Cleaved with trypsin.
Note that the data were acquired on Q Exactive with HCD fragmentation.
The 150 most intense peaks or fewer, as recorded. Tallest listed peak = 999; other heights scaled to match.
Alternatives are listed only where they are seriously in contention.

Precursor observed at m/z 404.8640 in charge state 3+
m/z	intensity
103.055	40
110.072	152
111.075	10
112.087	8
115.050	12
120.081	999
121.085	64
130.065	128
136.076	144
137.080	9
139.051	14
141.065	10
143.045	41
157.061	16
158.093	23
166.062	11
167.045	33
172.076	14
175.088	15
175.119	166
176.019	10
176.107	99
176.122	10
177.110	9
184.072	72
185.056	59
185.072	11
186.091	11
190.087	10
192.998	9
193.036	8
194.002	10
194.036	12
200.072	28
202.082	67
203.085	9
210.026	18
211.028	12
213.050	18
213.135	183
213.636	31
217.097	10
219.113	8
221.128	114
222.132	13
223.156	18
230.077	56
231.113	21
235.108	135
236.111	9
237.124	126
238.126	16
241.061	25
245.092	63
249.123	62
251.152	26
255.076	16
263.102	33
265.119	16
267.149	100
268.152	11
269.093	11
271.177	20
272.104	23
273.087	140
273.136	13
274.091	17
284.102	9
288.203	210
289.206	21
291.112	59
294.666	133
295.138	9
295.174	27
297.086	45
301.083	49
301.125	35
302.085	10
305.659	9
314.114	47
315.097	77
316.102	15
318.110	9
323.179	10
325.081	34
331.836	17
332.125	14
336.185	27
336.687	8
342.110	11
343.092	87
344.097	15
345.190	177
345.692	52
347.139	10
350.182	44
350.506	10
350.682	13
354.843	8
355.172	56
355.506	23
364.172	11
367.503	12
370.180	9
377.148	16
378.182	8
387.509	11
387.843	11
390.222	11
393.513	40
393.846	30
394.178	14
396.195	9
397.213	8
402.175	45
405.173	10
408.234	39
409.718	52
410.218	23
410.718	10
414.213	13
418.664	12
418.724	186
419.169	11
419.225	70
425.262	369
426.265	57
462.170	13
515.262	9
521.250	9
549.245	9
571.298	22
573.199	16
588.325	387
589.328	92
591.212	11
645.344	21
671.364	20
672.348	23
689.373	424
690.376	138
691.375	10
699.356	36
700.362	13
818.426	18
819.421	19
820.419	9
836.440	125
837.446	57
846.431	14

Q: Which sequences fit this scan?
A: NDFFTYHIR
Match confidence: confident, 99%

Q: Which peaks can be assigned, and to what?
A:
m/z 110.072: immonium H
m/z 111.075: immonium H 13C
m/z 112.087: immonium R-NH3
m/z 120.081: immonium F
m/z 121.085: immonium F 13C
m/z 136.076: immonium Y
m/z 137.080: immonium Y 13C
m/z 158.093: y1-NH3
m/z 175.119: y1
m/z 176.122: y1 13C
m/z 202.082: a2
m/z 203.085: a2 13C
m/z 213.050: b2-NH3
m/z 213.135: y3++
m/z 213.636: y3++ 13C
m/z 221.128: FT-CO internal
m/z 222.132: FT-CO internal 13C
m/z 223.156: HI-CO internal
m/z 230.077: b2
m/z 231.113: FT-H2O internal
m/z 235.108: DF-CO internal
m/z 236.111: DF-CO internal 13C
m/z 237.124: TY-CO internal
m/z 238.126: TY-CO internal 13C
m/z 249.123: FT internal
m/z 251.152: HI internal
m/z 263.102: DF internal
m/z 265.119: TY internal
m/z 271.177: y2-NH3
m/z 288.203: y2
m/z 289.206: y2 13C
m/z 294.666: y4++
m/z 336.185: y5-H2O++
m/z 336.687: y5-H2O++ 13C
m/z 345.190: y5++
m/z 345.692: y5++ 13C
m/z 377.148: b3
m/z 378.182: FFT-H2O internal
m/z 396.195: FFT internal
m/z 402.175: TYH internal
m/z 408.234: y3-NH3
m/z 409.718: y6-H2O++
m/z 410.218: y6-H2O++ 13C
m/z 410.718: y6-H2O++ 13C2
m/z 414.213: YHI internal
m/z 418.724: y6++
m/z 419.225: y6++ 13C
m/z 425.262: y3
m/z 426.265: y3 13C
m/z 515.262: TYHI internal
m/z 549.245: FTYH internal
m/z 571.298: y4-NH3
m/z 588.325: y4
m/z 589.328: y4 13C
m/z 671.364: y5-H2O
m/z 672.348: y5-NH3
m/z 689.373: y5
m/z 690.376: y5 13C
m/z 691.375: y5 13C2
m/z 818.426: y6-H2O
m/z 819.421: y6-NH3
m/z 820.419: y6-NH3 13C
m/z 836.440: y6
m/z 837.446: y6 13C

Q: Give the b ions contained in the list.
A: b2 and b3.